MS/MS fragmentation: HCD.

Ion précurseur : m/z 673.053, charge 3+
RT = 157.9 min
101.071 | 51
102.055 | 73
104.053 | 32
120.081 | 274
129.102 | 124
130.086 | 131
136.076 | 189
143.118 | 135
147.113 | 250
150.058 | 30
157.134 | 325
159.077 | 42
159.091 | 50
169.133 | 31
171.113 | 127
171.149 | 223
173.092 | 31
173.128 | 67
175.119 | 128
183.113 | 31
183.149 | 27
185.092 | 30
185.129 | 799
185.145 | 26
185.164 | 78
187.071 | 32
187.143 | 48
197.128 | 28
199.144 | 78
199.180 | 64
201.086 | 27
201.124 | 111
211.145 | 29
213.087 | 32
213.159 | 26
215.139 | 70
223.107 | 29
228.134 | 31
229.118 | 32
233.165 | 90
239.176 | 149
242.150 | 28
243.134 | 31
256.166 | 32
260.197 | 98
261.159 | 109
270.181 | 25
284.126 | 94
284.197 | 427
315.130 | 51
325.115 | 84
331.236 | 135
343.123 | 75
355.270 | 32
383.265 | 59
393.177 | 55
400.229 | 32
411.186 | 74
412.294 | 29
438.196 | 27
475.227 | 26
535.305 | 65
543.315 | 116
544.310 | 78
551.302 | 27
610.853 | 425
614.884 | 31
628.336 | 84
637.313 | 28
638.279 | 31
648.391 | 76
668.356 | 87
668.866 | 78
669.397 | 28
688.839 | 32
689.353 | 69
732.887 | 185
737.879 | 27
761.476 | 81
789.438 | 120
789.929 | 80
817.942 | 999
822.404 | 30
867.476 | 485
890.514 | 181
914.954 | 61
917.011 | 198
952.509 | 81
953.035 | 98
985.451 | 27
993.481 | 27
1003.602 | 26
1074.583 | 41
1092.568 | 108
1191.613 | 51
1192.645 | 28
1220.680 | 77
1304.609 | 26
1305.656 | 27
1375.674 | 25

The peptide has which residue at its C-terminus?
Lysine, symbol K.

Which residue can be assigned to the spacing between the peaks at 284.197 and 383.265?
The two peaks differ by 99.068; this matches valine (V), residue mass 99.068.

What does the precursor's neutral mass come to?
From (m/z − 1.00728) × 3 we get 2016.137 Da.

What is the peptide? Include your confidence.
IAVVGIEDPVRPEVPDAIK - 0.99

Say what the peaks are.
817.94 y15^2
185.13 b2
867.48 y16^2
284.20 b3
610.85 y11^2
157.13 a2
147.11 y1
171.15 internal-VV-CO
917.01 y17^2
732.89 y13^2
331.24 y3
143.12 internal-AV-CO
130.09 y1-NH3
171.11 internal-AV
129.10 y1-H2O
789.44 y14^2
543.32 y5
201.12 internal-EV-CO
260.20 y2
284.13 internal-PDA
199.14 internal-VV
102.06 imm E
215.14 internal-IE-CO
383.27 b4
159.08 internal-DA-CO
355.27 a4
213.09 internal-DP
229.12 internal-EV
187.07 internal-DA
256.17 internal-VVG
243.13 internal-IE
169.13 internal-PV-CO
185.09 internal-DP-CO
197.13 internal-PV
270.18 internal-AVV

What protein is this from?
Plasma membrane calcium-transporting ATPase 1 (ATP2B1, P20020), residues 677 to 695.

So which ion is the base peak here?
m/z 817.942 is assigned as y15^2, that is, the last 15 residues (GIEDPVRPEVPDAIK), charge 2+.

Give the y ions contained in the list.
y1, y2, y3, y5, y11, y13, y14, y15, y16 and y17.

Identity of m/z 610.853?
m/z 610.853 corresponds to y11^2, i.e. the last 11 residues (PVRPEVPDAIK), charge 2+.